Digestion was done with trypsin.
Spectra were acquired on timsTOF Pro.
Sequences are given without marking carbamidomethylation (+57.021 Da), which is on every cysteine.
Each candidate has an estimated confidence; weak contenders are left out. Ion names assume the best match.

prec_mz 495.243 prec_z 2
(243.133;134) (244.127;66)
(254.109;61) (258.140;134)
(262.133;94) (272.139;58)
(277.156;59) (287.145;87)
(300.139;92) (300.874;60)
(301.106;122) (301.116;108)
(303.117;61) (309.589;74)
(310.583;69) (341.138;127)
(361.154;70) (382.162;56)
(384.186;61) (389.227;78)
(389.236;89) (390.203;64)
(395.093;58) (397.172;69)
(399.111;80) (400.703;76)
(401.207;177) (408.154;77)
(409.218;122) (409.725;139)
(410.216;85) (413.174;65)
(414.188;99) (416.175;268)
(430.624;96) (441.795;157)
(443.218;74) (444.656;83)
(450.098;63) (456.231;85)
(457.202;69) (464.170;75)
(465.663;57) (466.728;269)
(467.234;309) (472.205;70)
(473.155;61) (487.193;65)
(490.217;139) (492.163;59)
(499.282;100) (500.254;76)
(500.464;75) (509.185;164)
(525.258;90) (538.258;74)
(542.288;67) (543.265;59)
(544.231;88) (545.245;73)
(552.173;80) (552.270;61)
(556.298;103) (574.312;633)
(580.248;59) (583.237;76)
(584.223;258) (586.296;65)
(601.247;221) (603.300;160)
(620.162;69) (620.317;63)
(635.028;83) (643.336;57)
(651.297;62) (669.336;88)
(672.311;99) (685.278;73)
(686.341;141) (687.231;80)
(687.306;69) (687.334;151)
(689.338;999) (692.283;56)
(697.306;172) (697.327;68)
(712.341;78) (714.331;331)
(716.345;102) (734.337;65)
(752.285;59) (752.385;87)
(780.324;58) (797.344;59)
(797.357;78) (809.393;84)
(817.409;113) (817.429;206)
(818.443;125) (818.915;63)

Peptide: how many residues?
Its length is 9 residues.

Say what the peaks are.
y6 689.338 | y5 574.312 | b7 714.331 | y8++ iso1 467.234 | y8++ 466.728 | b4 416.175 | b6-NH3 584.223 | b6 601.247 | y7 817.429 | b7-NH3 697.306 | a7 686.341 | y2-H2O 258.140 | y7++ 409.218 | y5-H2O 556.298 | y4-H2O 499.282 | y6-NH3 672.311 | y3 389.236 | y7-NH3++ 400.703 | b6-H2O 583.237

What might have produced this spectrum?
* GDKDGQLEK - secure, 98%

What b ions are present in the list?
b4, b6 and b7.